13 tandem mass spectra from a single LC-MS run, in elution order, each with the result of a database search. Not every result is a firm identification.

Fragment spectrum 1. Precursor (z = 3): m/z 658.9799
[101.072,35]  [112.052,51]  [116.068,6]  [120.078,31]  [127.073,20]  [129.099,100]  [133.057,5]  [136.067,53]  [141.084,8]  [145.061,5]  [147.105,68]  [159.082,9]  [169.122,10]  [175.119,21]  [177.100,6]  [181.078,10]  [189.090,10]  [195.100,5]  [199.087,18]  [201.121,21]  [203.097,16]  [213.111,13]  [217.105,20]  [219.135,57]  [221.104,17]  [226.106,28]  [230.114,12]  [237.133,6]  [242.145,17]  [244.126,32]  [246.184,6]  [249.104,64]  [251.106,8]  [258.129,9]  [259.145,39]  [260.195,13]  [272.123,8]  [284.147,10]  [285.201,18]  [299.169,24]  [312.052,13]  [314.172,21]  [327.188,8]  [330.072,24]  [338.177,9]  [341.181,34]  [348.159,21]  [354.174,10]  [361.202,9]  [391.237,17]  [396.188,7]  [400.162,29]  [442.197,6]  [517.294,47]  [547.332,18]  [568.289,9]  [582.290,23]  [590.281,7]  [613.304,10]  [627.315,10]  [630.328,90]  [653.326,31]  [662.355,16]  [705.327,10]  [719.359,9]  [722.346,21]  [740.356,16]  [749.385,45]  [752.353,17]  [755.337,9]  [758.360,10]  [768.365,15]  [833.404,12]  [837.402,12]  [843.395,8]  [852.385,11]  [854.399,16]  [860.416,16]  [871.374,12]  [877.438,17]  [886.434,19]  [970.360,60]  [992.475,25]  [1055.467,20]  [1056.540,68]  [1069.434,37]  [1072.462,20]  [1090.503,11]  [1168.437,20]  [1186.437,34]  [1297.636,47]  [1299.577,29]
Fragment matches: 749.385 y(7), 101.072 Q immonium, 653.326 b(6), 992.475 y(9), 582.290 b(5), 722.346 b(7)-18, 547.332 y(5), 877.438 y(8), 391.237 y(3), 662.355 y(6), 860.416 y(8)-17, 740.356 b(7), 854.399 b(8), 260.195 y(2)
Interpretation: VPQQEASNQDQSDGVMIK isolated at M+1
Confidence in the match: fairly confident
Modifications: none
Monoisotopic mass: 1972.9160 Da
Explained intensity: 15%
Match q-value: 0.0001

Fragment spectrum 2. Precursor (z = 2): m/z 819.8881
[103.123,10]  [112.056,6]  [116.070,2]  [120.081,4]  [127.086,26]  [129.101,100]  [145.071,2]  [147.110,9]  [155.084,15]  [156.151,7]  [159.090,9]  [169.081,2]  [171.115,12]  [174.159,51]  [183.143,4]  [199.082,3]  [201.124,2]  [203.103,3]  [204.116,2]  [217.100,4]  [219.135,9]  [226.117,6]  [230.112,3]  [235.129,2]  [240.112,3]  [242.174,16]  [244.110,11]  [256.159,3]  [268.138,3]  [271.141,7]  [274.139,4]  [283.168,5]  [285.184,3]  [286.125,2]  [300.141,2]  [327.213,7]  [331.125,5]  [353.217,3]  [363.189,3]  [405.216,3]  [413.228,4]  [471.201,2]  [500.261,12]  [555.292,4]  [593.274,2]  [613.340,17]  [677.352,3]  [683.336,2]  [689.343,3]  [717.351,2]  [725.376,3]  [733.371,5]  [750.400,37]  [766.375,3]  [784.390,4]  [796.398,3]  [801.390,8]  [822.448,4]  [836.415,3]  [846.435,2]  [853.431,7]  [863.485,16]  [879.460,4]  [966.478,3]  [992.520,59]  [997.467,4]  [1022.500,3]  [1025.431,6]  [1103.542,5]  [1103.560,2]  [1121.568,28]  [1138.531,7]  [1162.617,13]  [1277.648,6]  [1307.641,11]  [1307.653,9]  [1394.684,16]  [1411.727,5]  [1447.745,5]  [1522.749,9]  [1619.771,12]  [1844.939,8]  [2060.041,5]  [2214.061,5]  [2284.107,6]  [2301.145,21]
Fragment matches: 992.520 y(8), 750.400 y(6), 1121.568 y(9), 613.340 y(5), 863.485 y(7), 1394.684 y(11), 500.261 y(4), 1522.749 y(13), 1307.653 y(10), 159.090 W immonium, 1138.531 b(10), 1025.431 b(9), 733.371 y(12)^2, 331.125 b(4), 413.228 y(3), 689.343 y(11)-17^2, 1103.560 y(9)-18
Interpretation: DGASWEEIHLSTHR isolated at M+1
Confidence in the match: confident
Modifications: none
Monoisotopic mass: 1636.7594 Da
Explained intensity: 31%
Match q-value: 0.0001

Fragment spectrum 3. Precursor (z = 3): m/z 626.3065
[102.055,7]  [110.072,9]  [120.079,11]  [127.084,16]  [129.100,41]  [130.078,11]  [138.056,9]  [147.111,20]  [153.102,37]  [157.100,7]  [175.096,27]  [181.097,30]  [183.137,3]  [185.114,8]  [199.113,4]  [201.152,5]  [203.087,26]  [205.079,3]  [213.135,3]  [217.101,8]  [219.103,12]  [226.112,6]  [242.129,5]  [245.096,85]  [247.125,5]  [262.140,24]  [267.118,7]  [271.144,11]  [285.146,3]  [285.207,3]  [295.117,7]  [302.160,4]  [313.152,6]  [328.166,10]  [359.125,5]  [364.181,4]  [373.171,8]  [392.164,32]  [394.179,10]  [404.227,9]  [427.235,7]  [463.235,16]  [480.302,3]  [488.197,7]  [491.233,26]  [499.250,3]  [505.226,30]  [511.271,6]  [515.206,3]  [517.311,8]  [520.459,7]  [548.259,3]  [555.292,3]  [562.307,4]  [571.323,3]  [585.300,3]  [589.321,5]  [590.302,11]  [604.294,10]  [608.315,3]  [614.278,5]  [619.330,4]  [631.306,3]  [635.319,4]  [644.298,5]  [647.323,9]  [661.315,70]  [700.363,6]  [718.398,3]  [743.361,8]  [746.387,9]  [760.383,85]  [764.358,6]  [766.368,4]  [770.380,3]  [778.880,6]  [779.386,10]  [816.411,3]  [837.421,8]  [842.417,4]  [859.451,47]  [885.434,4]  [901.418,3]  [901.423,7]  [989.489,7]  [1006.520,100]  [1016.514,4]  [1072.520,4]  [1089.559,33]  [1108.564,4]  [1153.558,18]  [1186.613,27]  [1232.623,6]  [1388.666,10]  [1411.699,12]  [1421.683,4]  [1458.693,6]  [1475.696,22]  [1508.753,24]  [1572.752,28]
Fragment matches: none made
Interpretation: unidentified

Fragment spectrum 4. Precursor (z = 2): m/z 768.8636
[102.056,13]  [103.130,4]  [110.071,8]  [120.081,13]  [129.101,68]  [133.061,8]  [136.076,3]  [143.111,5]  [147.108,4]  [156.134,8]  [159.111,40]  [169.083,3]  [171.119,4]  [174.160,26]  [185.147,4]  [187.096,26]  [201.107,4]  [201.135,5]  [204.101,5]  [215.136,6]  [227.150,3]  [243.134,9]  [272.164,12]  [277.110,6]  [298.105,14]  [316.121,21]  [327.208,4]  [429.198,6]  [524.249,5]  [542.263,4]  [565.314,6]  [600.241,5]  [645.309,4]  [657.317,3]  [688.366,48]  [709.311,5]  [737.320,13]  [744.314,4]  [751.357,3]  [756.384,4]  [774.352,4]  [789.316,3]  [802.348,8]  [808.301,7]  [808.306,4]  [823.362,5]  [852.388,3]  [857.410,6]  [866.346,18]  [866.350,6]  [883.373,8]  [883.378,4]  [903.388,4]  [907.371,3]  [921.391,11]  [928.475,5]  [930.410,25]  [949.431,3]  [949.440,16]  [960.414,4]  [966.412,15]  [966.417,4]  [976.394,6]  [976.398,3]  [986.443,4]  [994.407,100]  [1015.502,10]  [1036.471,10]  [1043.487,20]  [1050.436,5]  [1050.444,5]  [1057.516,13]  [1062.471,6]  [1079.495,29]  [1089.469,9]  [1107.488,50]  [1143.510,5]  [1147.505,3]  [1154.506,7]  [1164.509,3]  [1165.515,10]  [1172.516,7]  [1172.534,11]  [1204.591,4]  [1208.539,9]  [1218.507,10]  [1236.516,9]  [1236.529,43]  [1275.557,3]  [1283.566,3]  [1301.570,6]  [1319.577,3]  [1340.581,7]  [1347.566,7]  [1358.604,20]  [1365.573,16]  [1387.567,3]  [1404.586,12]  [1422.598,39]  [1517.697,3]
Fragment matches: 1057.516 b(10), 120.081 F immonium, 102.056 E immonium, 133.061 y(1), 204.101 y(2), 928.475 b(9), 1204.591 b(11), 756.384 b(7), 657.317 b(6)
Interpretation: KLNGEDVTAEFEAN
Confidence in the match: tentative

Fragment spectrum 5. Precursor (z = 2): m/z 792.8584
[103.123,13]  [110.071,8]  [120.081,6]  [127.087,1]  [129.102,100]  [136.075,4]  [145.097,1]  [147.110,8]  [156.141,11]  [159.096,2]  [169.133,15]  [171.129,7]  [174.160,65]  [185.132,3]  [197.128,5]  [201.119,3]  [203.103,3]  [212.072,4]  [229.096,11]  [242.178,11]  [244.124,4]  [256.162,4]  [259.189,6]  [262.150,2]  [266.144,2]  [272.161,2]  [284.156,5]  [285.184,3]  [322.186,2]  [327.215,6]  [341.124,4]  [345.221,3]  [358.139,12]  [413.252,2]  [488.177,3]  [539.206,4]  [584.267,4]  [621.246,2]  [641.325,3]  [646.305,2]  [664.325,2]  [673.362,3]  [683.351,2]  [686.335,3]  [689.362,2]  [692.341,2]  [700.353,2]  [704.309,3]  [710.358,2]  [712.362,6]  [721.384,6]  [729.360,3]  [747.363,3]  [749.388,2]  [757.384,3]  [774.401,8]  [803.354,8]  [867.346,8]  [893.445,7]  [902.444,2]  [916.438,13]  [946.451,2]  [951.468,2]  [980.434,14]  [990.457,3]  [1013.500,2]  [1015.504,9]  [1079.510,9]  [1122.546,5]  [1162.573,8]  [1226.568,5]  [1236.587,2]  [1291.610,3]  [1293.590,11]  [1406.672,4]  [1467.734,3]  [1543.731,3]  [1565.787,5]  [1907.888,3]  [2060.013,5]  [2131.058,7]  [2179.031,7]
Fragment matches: 980.434 y(8), 916.438 y(8)-64, 358.139 b(3), 229.096 b(2), 1015.504 y(9)-64, 1079.510 y(9), 1162.573 y(10)-64, 867.346 y(7), 803.354 y(7)-64, 120.081 F immonium, 1226.568 y(10), 1291.610 y(11)-64, 488.177 b(4)-17, 621.246 y(5), 946.451 b(8)-17, 262.150 y(2)
Interpretation: NNEFVIVM[Oxidation]DDESR isolated at M+1
Confidence in the match: fairly confident
Modifications: oxidation on M8
Monoisotopic mass: 1582.6933 Da
Explained intensity: 21%
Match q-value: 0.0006

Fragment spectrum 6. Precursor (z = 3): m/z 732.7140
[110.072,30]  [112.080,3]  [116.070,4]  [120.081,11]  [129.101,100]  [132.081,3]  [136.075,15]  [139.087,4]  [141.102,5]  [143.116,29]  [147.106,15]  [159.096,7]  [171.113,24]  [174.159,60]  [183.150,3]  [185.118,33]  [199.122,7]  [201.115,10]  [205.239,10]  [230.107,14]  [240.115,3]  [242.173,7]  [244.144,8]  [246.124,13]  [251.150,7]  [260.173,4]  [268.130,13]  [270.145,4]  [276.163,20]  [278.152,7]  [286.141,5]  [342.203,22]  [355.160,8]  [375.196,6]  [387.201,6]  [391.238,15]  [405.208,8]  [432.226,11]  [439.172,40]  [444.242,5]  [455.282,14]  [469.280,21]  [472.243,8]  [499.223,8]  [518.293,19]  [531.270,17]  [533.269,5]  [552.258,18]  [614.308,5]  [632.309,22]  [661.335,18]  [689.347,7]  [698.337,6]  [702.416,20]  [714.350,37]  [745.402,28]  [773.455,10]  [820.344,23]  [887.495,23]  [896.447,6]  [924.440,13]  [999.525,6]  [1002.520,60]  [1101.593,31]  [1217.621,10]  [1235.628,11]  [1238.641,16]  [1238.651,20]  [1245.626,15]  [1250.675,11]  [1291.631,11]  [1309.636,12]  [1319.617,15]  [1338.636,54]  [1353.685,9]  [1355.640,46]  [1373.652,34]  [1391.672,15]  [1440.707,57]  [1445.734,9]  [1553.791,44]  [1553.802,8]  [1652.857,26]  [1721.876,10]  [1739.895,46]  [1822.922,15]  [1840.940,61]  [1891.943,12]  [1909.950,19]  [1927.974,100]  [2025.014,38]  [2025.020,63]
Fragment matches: 1927.974 y(18), 2025.020 y(19), 1840.940 y(17), 1002.520 y(9), 1440.707 y(13), 1739.895 y(16), 1553.791 y(14), 1101.593 y(10), 110.072 H immonium, 143.116 a(2), 1652.857 y(15), 171.113 b(2), 887.495 y(8), 702.416 y(6), 276.163 y(2), 1238.651 y(11), 518.293 y(4), 1909.950 y(18)-18, 1822.922 y(17)-18, 268.130 internal PST-18, 773.455 y(7), 1721.876 y(16)-18, 1353.685 y(12), 472.243 internal PSTSV, 405.208 y(3), 387.201 y(3)-18, 286.141 internal PST
Interpretation: VAPSTSVISDHVDNAAILETR isolated at M+1
Confidence in the match: confident
Modifications: none
Monoisotopic mass: 2194.1230 Da
Explained intensity: 43%
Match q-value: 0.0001

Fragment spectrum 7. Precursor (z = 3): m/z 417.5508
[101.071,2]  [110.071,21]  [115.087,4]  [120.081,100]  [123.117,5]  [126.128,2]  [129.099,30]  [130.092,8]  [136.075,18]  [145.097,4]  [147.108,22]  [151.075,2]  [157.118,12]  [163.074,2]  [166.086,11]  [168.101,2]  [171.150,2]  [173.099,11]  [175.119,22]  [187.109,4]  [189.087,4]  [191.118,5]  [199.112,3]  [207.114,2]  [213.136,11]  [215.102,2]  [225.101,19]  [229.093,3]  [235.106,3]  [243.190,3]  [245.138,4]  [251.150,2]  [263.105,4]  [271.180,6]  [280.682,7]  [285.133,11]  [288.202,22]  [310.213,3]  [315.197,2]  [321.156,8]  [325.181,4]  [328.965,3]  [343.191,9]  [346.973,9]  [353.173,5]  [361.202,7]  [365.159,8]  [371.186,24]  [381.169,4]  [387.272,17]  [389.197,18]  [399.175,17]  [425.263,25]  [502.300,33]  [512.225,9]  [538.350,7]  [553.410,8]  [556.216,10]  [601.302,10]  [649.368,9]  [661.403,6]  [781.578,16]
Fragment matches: 120.081 F immonium, 502.300 y(4), 288.202 y(2), 175.119 y(1), 110.071 H immonium, 225.101 b(2), 387.272 y(3), 512.225 b(5)-18, 649.368 y(5), 271.180 y(2)-17
Interpretation: SHFGTAFDVLR isolated at M+1
Confidence in the match: confident
Modifications: none
Monoisotopic mass: 1248.6251 Da
Explained intensity: 39%
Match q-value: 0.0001

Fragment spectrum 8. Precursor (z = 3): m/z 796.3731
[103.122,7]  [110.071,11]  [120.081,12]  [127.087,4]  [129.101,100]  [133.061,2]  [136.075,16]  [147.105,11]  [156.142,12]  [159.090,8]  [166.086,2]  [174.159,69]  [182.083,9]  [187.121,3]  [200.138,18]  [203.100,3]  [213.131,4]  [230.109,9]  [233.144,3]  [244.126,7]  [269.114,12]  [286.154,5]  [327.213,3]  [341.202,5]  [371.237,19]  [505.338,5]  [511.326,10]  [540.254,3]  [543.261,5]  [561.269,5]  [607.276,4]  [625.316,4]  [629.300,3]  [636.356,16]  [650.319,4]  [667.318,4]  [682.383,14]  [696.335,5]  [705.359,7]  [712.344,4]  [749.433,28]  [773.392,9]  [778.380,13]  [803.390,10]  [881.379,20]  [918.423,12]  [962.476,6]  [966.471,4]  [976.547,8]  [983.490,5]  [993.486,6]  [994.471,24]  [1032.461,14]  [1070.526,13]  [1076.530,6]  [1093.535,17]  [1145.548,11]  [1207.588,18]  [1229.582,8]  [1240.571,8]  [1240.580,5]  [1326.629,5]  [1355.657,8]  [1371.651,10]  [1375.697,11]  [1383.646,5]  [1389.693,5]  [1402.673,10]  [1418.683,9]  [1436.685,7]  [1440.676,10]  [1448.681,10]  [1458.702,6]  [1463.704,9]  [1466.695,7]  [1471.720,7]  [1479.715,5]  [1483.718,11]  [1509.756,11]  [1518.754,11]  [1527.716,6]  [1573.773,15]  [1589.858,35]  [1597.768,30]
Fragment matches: 994.471 b(8), 881.379 b(7), 371.237 y(3), 1093.535 b(9), 136.075 Y immonium, 1032.461 y(9), 918.423 y(8), 1145.548 y(10), 803.390 y(7), 1240.571 b(10), 696.335 y(12)^2, 966.471 a(8), 540.254 b(4)
Interpretation: YGYRPEDIVM[Oxidation]LNDDTTDPVR isolated at M+2
Confidence in the match: fairly confident
Modifications: oxidation on M10
Monoisotopic mass: 2384.0954 Da
Explained intensity: 18%
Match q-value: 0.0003

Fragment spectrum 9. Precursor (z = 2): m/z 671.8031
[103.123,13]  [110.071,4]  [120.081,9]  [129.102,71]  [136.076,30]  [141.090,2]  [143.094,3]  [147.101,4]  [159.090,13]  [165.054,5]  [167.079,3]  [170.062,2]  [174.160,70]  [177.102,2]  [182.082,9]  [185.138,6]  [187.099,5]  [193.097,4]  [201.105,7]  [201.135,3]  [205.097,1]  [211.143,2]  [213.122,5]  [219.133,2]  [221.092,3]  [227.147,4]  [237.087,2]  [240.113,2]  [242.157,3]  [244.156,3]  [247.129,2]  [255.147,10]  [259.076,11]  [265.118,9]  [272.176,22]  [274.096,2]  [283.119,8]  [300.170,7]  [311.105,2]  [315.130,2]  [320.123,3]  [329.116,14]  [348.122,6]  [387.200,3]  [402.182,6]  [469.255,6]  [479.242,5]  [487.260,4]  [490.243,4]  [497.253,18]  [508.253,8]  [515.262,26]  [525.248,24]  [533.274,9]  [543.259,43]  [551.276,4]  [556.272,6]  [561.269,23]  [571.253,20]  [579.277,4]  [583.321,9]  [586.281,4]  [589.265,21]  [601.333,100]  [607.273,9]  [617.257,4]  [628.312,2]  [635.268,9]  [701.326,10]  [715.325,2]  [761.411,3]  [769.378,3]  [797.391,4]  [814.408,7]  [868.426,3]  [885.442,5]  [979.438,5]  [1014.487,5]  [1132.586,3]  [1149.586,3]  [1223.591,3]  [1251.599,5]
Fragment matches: 136.076 Y immonium, 272.176 a(2), 329.116 y(2), 159.090 W immonium, 701.326 b(6), 182.082 y(1), 265.118 y(2)-64, 814.408 b(7), 300.170 b(2), 885.442 b(8), 979.438 y(9)-64, 1014.487 b(9), 797.391 b(7)-17, 868.426 b(8)-17, 387.200 b(3), 311.105 y(2)-18
Interpretation: WLSGEQLAEM[Oxidation]Y
Confidence in the match: fairly confident
Modifications: oxidation on M10
Monoisotopic mass: 1341.5911 Da
Explained intensity: 18%
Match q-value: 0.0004

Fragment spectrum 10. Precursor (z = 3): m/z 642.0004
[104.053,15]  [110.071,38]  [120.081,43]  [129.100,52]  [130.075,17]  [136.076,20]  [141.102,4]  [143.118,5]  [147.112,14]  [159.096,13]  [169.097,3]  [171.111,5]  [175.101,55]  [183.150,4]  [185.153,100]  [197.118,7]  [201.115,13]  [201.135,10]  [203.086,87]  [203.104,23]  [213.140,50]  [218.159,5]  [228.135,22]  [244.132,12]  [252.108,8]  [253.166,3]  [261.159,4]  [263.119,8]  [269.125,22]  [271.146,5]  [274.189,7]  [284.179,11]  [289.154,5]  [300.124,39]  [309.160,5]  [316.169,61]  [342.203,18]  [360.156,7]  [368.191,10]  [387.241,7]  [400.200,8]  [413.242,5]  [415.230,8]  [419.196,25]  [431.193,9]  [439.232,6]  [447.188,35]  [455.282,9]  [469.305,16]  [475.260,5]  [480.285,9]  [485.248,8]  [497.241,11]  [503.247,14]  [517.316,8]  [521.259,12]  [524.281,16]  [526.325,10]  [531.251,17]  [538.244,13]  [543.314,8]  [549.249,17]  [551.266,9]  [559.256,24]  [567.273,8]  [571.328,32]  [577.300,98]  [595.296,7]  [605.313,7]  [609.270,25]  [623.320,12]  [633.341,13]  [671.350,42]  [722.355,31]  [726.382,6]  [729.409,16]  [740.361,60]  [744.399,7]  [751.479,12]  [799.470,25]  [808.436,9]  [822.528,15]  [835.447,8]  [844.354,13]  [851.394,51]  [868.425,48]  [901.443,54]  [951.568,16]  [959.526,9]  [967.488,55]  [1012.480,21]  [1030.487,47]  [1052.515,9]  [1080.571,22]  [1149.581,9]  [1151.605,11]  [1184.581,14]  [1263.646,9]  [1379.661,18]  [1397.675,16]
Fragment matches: 901.443 y(7), 1030.487 y(8), 120.081 F immonium, 671.350 y(5), 1012.480 y(8)-18, 136.076 Y immonium, 1379.661 y(12)-18, 342.203 b(3), 524.281 y(4), 1397.675 y(12), 526.325 b(5), 455.282 b(4), 274.189 y(2)
Interpretation: VIEIAPGNVETEFSYVR isolated at M+1
Confidence in the match: confident
Modifications: none
Monoisotopic mass: 1921.9785 Da
Explained intensity: 16%
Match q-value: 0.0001

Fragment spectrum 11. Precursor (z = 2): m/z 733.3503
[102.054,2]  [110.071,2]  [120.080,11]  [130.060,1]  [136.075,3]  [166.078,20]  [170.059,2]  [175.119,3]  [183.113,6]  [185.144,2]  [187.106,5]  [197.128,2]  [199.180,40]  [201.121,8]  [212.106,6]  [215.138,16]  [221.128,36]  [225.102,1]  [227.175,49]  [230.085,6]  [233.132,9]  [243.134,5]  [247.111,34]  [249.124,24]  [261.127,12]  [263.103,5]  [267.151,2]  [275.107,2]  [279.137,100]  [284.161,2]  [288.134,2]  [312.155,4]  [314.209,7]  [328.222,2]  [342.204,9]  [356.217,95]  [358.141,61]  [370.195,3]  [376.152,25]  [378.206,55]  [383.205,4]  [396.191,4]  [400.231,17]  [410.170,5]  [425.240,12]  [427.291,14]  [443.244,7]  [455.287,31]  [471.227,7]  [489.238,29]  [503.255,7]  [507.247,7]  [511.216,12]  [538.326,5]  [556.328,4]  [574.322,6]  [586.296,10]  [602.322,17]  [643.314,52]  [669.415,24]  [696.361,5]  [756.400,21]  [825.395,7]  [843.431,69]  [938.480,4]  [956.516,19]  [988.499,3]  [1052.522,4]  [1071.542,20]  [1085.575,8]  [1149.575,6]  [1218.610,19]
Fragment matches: 120.080 F immonium, 1085.575 y(9)-64, 825.395 y(6), 1149.575 y(9), 938.480 y(7), 1052.522 y(8), 175.119 y(1), 288.134 a(2), 102.054 E immonium
Interpretation: WEPNLELFM[Oxidation]NR isolated at M+1
Confidence in the match: leaning

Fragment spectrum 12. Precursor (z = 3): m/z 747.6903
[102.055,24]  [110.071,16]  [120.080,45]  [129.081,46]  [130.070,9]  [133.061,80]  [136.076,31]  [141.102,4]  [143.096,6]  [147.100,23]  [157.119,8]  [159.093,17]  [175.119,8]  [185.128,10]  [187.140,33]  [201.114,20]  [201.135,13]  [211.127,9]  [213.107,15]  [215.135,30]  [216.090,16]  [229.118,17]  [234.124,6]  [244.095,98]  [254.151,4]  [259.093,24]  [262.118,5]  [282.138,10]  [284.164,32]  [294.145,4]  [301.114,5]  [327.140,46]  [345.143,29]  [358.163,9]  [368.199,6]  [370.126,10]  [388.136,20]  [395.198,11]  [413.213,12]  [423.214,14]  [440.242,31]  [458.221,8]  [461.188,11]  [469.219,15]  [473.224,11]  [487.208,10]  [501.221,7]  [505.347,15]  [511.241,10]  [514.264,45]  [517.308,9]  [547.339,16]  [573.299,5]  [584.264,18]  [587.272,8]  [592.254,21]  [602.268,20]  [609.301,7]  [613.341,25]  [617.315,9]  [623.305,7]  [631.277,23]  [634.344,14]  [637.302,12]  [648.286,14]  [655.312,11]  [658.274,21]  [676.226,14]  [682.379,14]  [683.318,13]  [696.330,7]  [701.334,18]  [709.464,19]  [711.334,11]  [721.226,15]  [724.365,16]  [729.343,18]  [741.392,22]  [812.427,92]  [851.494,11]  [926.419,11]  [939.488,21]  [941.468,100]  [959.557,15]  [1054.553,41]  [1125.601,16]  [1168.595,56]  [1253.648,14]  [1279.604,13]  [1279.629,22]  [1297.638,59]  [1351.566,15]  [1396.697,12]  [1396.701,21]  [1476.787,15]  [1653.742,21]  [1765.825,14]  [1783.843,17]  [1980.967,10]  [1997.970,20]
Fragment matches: 941.468 y(8), 244.095 b(2), 812.427 y(7), 1297.638 y(11), 1168.595 y(10), 514.264 y(4), 1054.553 y(9), 345.143 b(3), 613.341 y(5), 102.055 E immonium, 741.392 y(6), 1279.629 y(11)-18, 1396.701 y(12), 388.136 internal EEE, 1997.970 y(17), 1783.843 y(15), 110.071 H immonium, 724.365 y(6)-17, 1765.825 y(15)-18, 413.213 y(3), 926.419 b(8)-18, 395.198 y(3)-18, 473.224 internal TLEE, 1980.967 y(17)-17, 370.126 internal EEE-18, 487.208 internal EEEV, 358.163 internal EEV, 587.272 b(5), 458.221 b(4), 501.221 internal LEEE
Interpretation: N[Deamidated]QTLEEEVENLEAQVTEHK
Confidence in the match: leaning
Other contenders: NQ[Deamidated]TLEEEVENLEAQVTEHK (doubtful)
These differ only in where the modification sits.

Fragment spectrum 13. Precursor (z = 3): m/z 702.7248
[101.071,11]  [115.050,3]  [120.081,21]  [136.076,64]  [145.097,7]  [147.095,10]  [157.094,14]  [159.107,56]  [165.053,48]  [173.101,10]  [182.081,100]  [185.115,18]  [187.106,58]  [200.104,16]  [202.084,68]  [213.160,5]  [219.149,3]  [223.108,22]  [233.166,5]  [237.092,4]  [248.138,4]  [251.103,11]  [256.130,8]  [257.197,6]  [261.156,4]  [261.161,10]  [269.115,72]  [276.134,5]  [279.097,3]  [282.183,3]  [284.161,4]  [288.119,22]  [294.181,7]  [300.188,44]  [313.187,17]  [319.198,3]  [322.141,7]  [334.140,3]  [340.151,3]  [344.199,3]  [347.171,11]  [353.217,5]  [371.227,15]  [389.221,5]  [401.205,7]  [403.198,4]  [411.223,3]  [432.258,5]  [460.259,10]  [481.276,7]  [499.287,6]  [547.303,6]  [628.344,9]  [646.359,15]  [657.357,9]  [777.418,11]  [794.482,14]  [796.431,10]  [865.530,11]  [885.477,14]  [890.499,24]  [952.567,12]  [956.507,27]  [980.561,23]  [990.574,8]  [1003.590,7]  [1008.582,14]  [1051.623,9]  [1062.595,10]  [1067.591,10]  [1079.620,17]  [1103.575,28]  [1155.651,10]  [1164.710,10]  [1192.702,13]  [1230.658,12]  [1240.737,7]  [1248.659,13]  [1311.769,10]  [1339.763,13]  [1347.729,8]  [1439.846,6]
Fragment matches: 182.081 y(1), 269.115 y(2), 136.076 Y immonium, 187.106 b(2), 300.188 b(3), 956.507 b(9)-17, 120.081 F immonium, 313.187 internal LAQ, 200.104 internal AQ, 646.359 b(6), 371.227 b(4), 1248.659 y(12), 1230.658 y(12)-18, 101.071 Q immonium, 251.103 y(2)-18, 347.171 internal AQF, 460.259 internal LAQF, 1062.595 y(10), 261.161 internal FL, 628.344 b(6)-18, 1347.729 y(13), 481.276 b(5)-18, 322.141 y(3)-18, 499.287 b(5), 233.166 internal FL-28, 389.221 internal QFL, 353.217 b(4)-18, 276.134 internal QF, 213.160 internal VL, 248.138 internal QF-28, 284.161 internal PVS, 282.183 b(3)-18, 340.151 y(3)
Interpretation: SVLAQFLVDAGIRPVSIASY
Confidence in the match: confident
Modifications: none
Monoisotopic mass: 2105.1521 Da
Explained intensity: 49%
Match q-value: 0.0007

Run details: Digestion was done with trypsin.